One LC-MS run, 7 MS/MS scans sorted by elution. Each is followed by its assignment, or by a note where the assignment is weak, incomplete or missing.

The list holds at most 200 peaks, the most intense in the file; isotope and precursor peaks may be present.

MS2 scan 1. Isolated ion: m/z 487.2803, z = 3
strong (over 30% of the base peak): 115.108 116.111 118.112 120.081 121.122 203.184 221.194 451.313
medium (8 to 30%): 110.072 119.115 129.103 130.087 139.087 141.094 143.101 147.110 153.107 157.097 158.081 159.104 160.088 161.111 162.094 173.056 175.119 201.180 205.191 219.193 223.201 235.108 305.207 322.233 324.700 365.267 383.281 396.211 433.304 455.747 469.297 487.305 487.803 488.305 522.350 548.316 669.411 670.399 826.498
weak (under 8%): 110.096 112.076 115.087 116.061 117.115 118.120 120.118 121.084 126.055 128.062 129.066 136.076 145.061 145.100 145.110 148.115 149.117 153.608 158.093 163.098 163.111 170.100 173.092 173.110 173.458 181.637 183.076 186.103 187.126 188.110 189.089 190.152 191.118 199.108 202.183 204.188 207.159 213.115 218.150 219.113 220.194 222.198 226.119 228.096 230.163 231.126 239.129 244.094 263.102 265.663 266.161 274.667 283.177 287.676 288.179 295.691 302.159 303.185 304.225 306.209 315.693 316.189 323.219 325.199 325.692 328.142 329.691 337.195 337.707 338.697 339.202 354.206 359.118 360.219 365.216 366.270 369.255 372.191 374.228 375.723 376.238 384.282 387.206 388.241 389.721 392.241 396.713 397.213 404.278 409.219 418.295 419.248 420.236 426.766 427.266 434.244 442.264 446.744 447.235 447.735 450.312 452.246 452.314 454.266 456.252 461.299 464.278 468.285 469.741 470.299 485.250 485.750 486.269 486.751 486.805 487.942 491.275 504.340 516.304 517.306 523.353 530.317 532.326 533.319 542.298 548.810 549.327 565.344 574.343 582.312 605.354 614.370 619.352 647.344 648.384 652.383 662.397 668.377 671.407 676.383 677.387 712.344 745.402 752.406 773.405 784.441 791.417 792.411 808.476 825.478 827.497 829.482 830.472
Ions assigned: reporter ion = 118.112, y1 = 451.313, reporter ion = 121.122, reporter ion = 115.108, reporter ion = 116.111, y2 = 522.350, reporter ion = 119.115, b5++ = 396.211, y3 = 669.411, b1 = 433.304, b5 = 791.417, b2-H2O++ = 265.663, y1 iso1 = 452.314, b4 = 676.383, y2 iso1 = 523.353, b2++ = 274.667, b4++ = 338.697, b3++ = 303.185, y3-NH3 = 652.383, b2-H2O = 530.317, reporter ion = 117.115, b5++ iso1 = 396.713, b3 = 605.354, y5-H2O++ = 419.248, b5-H2O = 773.405, b4 iso1 = 677.387, y2-H2O = 504.340, y4 = 784.441, b5-H2O++ = 387.206, reporter ion = 120.118, reporter ion = 118.120, b6++ = 469.741, b4-H2O++ = 329.691, b5++ iso2 = 397.213
Best match: [iTRAQ8plex]-KDGADFAK[iTRAQ8plex] - fair; alternatively K[iTRAQ8plex]DGADFAK[iTRAQ8plex] - speculative
The peaks do not settle the modification site.

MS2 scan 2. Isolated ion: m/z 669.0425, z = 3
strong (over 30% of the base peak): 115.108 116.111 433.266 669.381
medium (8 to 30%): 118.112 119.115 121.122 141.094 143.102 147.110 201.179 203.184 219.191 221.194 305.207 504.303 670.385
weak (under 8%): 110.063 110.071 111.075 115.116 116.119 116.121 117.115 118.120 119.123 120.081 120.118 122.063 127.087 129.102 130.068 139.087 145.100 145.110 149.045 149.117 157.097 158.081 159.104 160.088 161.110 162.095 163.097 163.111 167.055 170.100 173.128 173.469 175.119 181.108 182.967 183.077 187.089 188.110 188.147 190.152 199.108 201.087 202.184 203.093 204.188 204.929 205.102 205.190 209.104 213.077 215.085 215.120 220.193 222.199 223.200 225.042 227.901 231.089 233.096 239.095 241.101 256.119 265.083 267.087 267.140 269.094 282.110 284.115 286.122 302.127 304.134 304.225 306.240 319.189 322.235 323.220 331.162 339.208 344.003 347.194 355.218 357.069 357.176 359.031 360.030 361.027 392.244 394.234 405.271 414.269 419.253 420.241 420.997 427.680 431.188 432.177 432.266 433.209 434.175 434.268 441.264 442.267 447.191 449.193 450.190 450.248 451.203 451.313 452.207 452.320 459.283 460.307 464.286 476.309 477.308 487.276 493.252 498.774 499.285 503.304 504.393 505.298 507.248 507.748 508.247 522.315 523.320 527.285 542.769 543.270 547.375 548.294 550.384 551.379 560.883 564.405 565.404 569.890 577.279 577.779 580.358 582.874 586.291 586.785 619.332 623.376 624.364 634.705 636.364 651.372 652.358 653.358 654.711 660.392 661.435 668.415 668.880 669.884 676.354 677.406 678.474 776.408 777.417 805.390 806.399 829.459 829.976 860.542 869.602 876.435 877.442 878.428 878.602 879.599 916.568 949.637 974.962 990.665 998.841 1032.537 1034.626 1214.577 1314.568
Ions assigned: none made
Best match: unidentified

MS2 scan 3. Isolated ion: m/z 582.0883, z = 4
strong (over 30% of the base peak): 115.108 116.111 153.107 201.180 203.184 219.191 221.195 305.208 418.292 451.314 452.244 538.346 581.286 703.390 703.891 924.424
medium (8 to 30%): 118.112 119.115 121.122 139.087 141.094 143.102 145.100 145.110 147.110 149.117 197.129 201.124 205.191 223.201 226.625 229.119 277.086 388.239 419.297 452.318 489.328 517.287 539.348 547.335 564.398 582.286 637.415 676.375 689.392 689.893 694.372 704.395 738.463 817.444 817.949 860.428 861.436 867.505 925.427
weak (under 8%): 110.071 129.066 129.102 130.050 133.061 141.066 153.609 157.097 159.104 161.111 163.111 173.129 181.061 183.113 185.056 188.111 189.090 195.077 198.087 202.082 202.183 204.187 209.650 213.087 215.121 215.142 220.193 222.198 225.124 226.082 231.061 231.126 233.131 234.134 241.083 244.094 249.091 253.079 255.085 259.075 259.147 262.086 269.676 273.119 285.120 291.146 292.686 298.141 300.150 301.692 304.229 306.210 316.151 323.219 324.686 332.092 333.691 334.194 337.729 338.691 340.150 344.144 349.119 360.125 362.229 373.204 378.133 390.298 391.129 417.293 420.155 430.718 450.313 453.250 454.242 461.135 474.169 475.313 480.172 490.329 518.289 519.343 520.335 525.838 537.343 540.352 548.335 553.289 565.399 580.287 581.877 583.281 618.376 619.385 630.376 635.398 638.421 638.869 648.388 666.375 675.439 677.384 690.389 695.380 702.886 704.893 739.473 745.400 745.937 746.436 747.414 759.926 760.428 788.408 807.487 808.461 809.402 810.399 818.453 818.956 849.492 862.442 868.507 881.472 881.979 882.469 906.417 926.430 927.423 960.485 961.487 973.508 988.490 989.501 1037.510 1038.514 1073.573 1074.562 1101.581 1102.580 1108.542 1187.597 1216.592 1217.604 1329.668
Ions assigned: y1 = 451.314, b1 = 418.292, b7++ = 703.390, reporter ion = 115.108, reporter ion = 116.111, b7++ iso1 = 703.891, reporter ion = 121.122, y2 = 564.398, reporter ion = 119.115, reporter ion = 118.112, y1 iso1 = 452.318, b9++ = 817.444, b9++ iso1 = 817.949, b7-H2O++ = 694.372, b1 iso1 = 419.297, b2 = 489.328, b7++ iso2 = 704.395, a1 = 390.298, b3 = 618.376, y3-NH3 = 675.439, y4 = 807.487, b8++ iso1 = 760.428, b4++ = 525.838, b6++ = 638.869, y2 iso1 = 565.399, b9++ iso2 = 818.453, b10++ = 881.472, b8++ = 759.926, internal EK[iTRAQ8plex]D[Dehydrated]E = 788.408, b10++ iso1 = 881.979, b7++ iso3 = 704.893, b3 iso1 = 619.385, b9++ iso3 = 818.956, b2 iso1 = 490.329
Best match: [iTRAQ8plex]-IAEK[iTRAQ8plex]D[Dehydrated]EEIDQLK[iTRAQ8plex] - tentative; alternatively [iTRAQ8plex]-IAEK[iTRAQ8plex]DE[Dehydrated]EIDQLK[iTRAQ8plex] - speculative
The peaks do not settle the modification site.

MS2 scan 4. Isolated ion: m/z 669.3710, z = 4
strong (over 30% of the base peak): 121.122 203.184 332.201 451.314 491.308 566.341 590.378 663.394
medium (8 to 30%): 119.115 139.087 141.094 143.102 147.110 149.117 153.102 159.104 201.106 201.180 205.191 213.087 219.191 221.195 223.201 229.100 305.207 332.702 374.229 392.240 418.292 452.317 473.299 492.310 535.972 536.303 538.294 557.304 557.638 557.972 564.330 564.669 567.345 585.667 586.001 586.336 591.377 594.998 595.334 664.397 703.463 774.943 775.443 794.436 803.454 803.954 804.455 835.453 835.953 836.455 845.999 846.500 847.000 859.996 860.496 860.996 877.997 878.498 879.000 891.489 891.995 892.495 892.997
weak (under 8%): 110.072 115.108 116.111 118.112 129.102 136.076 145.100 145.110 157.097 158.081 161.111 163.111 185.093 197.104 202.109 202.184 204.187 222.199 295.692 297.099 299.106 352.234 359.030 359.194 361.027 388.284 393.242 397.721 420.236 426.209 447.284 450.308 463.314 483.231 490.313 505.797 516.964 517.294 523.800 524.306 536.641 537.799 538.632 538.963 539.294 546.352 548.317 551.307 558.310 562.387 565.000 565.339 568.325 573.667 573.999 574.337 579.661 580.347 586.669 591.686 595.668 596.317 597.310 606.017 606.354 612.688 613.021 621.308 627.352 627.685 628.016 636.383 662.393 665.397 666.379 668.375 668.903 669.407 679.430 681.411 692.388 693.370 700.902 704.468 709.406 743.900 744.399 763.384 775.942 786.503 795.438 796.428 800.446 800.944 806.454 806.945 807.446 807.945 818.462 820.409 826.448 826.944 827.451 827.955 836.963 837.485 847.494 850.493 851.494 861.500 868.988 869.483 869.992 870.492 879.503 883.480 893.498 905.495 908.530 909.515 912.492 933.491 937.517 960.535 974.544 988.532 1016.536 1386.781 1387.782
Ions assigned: y3 = 663.394, y1 = 451.314, reporter ion = 121.122, y3++ = 332.201, b3 = 590.378, y2 = 566.341, b2 = 491.308, internal PM-CO = 201.106, y3 iso1 = 664.397, b13++ = 835.453, b1 = 392.240, b14++ iso1 = 892.495, b4 = 703.463, b13++ iso1 = 835.953, b14++ = 891.995, b13+++ = 557.304, b13+++ iso1 = 557.638, y1 iso1 = 452.317, reporter ion = 119.115, b3 iso1 = 591.377, y3++ iso1 = 332.702, y5 = 891.489, b14+++ iso1 = 595.334, b12+++ = 538.294, b13++ iso2 = 836.455, b14+++ = 594.998, internal PM = 229.100, y4 = 794.436, b14++ iso2 = 892.997, internal PD = 213.087, b2-H2O = 473.299, b13+++ iso2 = 557.972, b2 iso1 = 492.310, y2 iso1 = 567.345, b12++ iso1 = 807.446, a2 = 463.314, a3 = 562.387, b15+++ = 627.352, b12++ = 806.945, y3 iso2 = 665.397, b4 iso1 = 704.468, b12+++ iso3 = 539.294, b12+++ iso1 = 538.632, b14++ iso3 = 893.498, internal PD-CO = 185.093, reporter ion = 118.112, b15+++ iso1 = 627.685, b13++ iso3 = 836.963, b14+++ iso2 = 595.668, b5-CH4SO = 786.503, b5 = 850.493, b6 = 937.517, b13+++ iso3 = 558.310, y4 iso1 = 795.438, y12++ = 800.446, Imm-H = 110.072, b10-NH3++ = 692.388, y11++ = 743.900, b7++ = 537.799, b13-NH3++ iso1 = 827.451, y14++ = 912.492, b15+++ iso2 = 628.016, internal GRPD = 426.209, y12++ iso1 = 800.944, b10++ = 700.902, b13-NH3++ = 826.944, b5 iso1 = 851.494, b12++ iso2 = 807.945, y4++ = 397.721, reporter ion = 116.111, b1 iso1 = 393.242, b12+++ iso2 = 538.963, internal PM-CO iso1 = 202.109, b13-NH3++ iso2 = 827.955, reporter ion = 115.108, y11++ iso1 = 744.399, b13-H2O++ = 826.448, b14-NH3++ = 883.480
Best match: [iTRAQ8plex]-SVVLM[Oxidation]SHLGRPDGIPMPDK[iTRAQ8plex] as its M+1 isotope - firm
Calculated monoisotopic mass: 2672.4603 Da

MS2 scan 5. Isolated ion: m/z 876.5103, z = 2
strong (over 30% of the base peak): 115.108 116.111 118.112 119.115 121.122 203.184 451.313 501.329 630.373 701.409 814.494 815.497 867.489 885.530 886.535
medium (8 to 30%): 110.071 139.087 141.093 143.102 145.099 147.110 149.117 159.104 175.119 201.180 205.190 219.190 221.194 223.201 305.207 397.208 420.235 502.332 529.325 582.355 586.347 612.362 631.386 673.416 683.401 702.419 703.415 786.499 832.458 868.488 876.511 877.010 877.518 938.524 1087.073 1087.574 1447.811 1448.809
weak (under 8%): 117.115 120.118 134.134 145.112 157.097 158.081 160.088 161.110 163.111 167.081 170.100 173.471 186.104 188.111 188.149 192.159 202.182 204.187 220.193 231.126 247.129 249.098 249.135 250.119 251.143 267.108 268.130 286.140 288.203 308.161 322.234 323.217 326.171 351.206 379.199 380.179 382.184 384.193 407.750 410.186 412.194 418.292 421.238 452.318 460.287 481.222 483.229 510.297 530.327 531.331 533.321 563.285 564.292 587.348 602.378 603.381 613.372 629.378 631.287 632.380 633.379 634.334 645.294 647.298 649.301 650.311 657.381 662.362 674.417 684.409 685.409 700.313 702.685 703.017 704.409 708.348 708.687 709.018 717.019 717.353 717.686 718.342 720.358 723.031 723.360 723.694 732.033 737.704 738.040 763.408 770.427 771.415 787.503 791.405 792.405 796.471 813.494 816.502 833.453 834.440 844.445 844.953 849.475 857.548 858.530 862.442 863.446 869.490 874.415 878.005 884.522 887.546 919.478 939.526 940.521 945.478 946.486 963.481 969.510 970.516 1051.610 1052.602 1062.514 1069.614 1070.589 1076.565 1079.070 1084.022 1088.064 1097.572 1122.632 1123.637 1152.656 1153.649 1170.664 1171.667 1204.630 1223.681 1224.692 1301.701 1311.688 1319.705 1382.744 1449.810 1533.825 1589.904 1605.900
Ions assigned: reporter ion = 115.108, reporter ion = 116.111, reporter ion = 121.122, reporter ion = 119.115, b5 = 814.494, reporter ion = 118.112, b4 = 701.409, b6 = 885.530, a2 = 501.329, y5 = 867.489, y1 = 451.313, b6 iso1 = 886.535, b3 = 630.373, b5 iso1 = 815.497, b2 = 529.325, prec++ = 876.511, y3 = 683.401, b4 iso1 = 702.419, b3-H2O = 612.362, prec++ iso1 = 877.010, a5 = 786.499, y5 iso1 = 868.488, y6 = 938.524, a2 iso1 = 502.332, prec++ iso2 = 877.518, y2 = 582.355, a4 = 673.416, internal PST-H2O = 268.130, a3 = 602.378, b6 iso2 = 887.546, y6 iso1 = 939.526, a5 iso1 = 787.503, y3 iso1 = 684.409, y1 iso1 = 452.318, b2 iso1 = 530.327, y7 = 1051.610, b5 iso2 = 816.502, y5 iso2 = 869.490, reporter ion = 120.118, y4 = 770.427, b9-H2O = 1152.656, b2 iso2 = 531.331, reporter ion = 117.115, y8 = 1122.632, y9 = 1223.681, internal PST = 286.140, b5-H2O = 796.471, a4 iso1 = 674.417, y8 iso1 = 1123.637, y5-H2O = 849.475, b9 = 1170.664, y6 iso2 = 940.521, y3 iso2 = 685.409, b8 = 1069.614, a3 iso1 = 603.381, b10 = 1301.701, y9 iso1 = 1224.692, b9 iso1 = 1171.667, b9-H2O iso1 = 1153.649
Best match: [iTRAQ8plex]-E[Dehydrated]ITALAPSTMK[iTRAQ8plex] - tentative; alternatively [iTRAQ8plex]-E[Dehydrated]LTALAPSTMK[iTRAQ8plex] - speculative
Mass alone cannot separate the I and L versions.

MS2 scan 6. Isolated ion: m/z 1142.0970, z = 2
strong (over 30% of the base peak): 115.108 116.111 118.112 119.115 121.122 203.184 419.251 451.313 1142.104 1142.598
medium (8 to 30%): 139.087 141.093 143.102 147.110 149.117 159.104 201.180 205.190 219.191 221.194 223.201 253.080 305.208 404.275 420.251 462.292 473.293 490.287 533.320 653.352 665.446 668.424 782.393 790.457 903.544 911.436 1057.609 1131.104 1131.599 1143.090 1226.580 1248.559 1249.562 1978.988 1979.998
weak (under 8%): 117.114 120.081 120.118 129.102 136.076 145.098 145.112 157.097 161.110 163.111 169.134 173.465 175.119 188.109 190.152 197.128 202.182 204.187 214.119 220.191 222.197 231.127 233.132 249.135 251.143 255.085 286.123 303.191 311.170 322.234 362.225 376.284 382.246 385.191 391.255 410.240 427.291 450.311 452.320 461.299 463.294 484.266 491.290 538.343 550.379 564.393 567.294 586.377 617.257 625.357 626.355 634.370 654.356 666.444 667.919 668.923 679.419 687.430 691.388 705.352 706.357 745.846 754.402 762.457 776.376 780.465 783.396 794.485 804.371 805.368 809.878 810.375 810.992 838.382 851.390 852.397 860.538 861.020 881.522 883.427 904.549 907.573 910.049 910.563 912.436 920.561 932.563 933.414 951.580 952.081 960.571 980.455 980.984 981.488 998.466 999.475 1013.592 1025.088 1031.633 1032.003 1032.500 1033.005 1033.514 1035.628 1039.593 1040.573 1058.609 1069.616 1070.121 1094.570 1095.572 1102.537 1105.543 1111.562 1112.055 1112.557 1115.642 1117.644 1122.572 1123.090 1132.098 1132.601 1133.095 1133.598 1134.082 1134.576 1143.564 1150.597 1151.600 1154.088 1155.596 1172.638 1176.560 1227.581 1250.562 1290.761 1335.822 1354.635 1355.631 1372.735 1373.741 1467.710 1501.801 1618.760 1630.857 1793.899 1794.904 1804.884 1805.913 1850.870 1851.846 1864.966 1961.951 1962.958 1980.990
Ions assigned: reporter ion = 119.115, reporter ion = 116.111, reporter ion = 118.112, reporter ion = 121.122, reporter ion = 115.108, b1 = 419.251, y1 = 451.313, b2 = 490.287, intact tag = 305.208, b3 = 653.352, b8 = 1248.559, b4 = 782.393, a2 = 462.292, b5 = 911.436, y3 = 665.446, b8 iso1 = 1249.562, b1 iso1 = 420.251, a3 = 625.357, reporter ion = 120.118, y2 = 564.393, y1 iso1 = 452.320, b2 iso1 = 491.290, b6 = 998.466, b4 iso1 = 783.396, a1 = 391.255, y4 = 794.485, b6-H2O = 980.455, reporter ion = 117.114, b3 iso1 = 654.356, y6 = 1035.628, b5 iso1 = 912.436, y9 = 1372.735, y7 = 1172.638, b7 = 1111.562, y3 iso1 = 666.444, b8 iso2 = 1250.562, b6 iso1 = 999.475, y10 = 1501.801, a4 = 754.402, a2 iso1 = 463.294, y9 iso1 = 1373.741, a3 iso1 = 626.355, y11 = 1630.857, b7 iso1 = 1112.557, y12 iso1 = 1794.904, y5 = 907.573, Imm-Y = 136.076, y12 = 1793.899, y7-NH3 = 1155.596, b11 = 1618.760
Best match: [iTRAQ8plex]-NAYEESLDQLETLK[iTRAQ8plex] with a sodium ion in place of a proton (+21.982 Da); the site is not settled - good

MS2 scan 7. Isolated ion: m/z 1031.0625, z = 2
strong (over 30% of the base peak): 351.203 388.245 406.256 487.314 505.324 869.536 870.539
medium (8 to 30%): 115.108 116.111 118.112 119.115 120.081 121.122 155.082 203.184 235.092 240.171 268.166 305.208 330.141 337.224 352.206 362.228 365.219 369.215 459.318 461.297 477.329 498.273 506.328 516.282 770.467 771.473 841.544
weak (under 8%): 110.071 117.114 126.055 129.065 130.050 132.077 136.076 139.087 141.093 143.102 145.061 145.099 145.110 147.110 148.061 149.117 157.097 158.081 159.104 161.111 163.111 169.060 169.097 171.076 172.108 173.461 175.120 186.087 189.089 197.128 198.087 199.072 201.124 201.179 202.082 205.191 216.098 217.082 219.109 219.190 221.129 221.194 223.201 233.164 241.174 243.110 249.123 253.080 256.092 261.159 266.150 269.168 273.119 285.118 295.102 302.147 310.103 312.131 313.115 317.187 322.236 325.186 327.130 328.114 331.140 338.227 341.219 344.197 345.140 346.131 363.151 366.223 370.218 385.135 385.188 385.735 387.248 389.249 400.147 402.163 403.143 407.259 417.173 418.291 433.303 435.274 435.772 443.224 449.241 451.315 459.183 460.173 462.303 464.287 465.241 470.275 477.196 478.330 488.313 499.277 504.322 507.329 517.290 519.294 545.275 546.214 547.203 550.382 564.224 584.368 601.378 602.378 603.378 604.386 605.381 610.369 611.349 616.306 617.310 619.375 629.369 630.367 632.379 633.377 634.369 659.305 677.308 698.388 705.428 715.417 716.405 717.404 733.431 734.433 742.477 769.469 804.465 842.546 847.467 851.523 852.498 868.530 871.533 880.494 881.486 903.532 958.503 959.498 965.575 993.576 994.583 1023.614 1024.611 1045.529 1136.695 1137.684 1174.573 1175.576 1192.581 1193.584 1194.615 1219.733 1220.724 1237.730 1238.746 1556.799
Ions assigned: b2 = 505.324, b6 = 869.536, b1 = 406.256, b2-H2O = 487.314, b6 iso1 = 870.539, reporter ion = 115.108, b5 = 770.467, internal VPPA = 365.219, reporter ion = 119.115, b2 iso1 = 506.328, reporter ion = 116.111, reporter ion = 121.122, a2 = 477.329, reporter ion = 118.112, internal PAV = 268.166, internal SGGQ = 330.141, internal PGIT = 369.215, a6 = 841.544, internal PG = 155.082, internal PGITF = 516.282, y2 = 235.092, b5 iso1 = 771.473, internal PPA = 266.150, internal GQ = 186.087, y3-H2O = 345.140, b2-H2O iso1 = 488.313, internal PGITFL = 629.369, internal TF = 249.123, b8 = 1023.614, internal GGQ = 243.110, b3 = 602.378, b1 iso1 = 407.259, y1 = 148.061, y12 = 1192.581, b9 = 1136.695, internal VPPA iso1 = 366.223, a6 iso1 = 842.546, internal PPAVPG = 519.294, a5 = 742.477, y12 iso1 = 1193.584, internal SGG = 202.082, internal LS = 201.124, internal QS = 216.098, internal PGITF iso1 = 517.290, y6 = 564.224, internal SG = 145.061, b10-H2O = 1219.733, y7 = 677.308, y5-H2O = 459.183, internal TF-CO = 221.129, y4-NH3 = 403.143, internal PGIT iso1 = 370.218, internal PA = 169.097, internal PGITFL iso1 = 630.367, y2-H2O = 217.082, internal QS-H2O = 198.087, y6-H2O = 546.214, y16 = 1556.799, a2 iso1 = 478.330, y12-H2O = 1174.573, b3-H2O = 584.368, internal VP = 197.128, internal GQS = 273.119, b2 iso2 = 507.329, b8 iso1 = 1024.611, y5-NH3 = 460.173, y6-NH3 = 547.203, internal PAV iso1 = 269.168, b3 iso1 = 603.378, internal FL = 261.159, y1-H2O = 130.050, internal FL-CO = 233.164, y3 = 363.151, y5 = 477.196, y12-H2O iso1 = 1175.576, reporter ion = 117.114, b6-H2O = 851.523, y7-H2O = 659.305, internal AVPG = 325.186, y4-H2O = 402.163, internal TFLS = 449.241, b10 = 1237.730
Best match: [iTRAQ8plex]-TVPPAVPGITFLSGGQSE - firm
Calculated monoisotopic mass: 2060.1097 Da
Mass error: +0.4 ppm

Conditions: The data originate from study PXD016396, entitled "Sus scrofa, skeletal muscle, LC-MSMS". The sample was taken from Sus scrofa domesticus. Weaned piglets were fed a control diet (1.31% lysine), a lysine-deficient diet (0.83%), or a lysine-deficient diet followed by rescue with the control level, to test whether satellite cells and the mTORC1 pathway mediate lysine-driven muscle growth. Longissimus dorsi muscle from day 28 was analysed by 8-plex iTRAQ proteomics, with the three diet groups multiplexed in each run. The sample: run type: fraction series; strain: Duroc x Landrace x Large White crossbred; material: longissimus dorsi skeletal muscle; multiplexed diets: control (1.31% lysine), lysine deficiency (0.83% lysine), lysine rescue, pooled reference; fraction: 8. Protease for the digest: trypsin. Which instrument and fragmentation? Orbitrap Fusion and HCD.